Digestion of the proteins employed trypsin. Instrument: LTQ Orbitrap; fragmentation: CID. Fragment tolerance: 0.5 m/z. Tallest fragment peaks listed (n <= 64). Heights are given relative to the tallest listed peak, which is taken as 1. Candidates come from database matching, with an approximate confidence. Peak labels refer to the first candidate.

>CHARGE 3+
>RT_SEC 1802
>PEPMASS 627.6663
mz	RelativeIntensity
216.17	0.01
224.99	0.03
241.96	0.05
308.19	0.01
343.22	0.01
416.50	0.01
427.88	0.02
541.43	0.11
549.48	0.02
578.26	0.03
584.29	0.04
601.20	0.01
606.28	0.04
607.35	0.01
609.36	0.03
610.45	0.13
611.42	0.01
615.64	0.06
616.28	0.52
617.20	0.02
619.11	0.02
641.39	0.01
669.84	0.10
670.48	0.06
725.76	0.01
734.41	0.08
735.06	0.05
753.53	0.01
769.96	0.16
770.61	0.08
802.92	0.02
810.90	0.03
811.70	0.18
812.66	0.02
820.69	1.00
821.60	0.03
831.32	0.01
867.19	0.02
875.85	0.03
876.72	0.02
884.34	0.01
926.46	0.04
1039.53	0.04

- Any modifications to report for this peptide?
  The answer is no.

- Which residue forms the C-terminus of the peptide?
  Arginine (R)

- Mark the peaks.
  241.96 [b2+] | 549.48 [y9++] | 616.28 [y5+] | 617.20 [y5+ iso1] | 669.84 [y12++] | 734.41 [y13++] | 769.96 [y14++] | 811.70 [y15-H2O++] | 820.69 [y15++]

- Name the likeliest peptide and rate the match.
  LQTAEGALNETHSILQR (prob. 99%)

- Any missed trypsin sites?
  No missed cleavages.

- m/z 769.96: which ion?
  The m/z 769.96 peak is y14++, meaning the last 14 residues (AEGALNETHSILQR), charge 2+.

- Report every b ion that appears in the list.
  b2.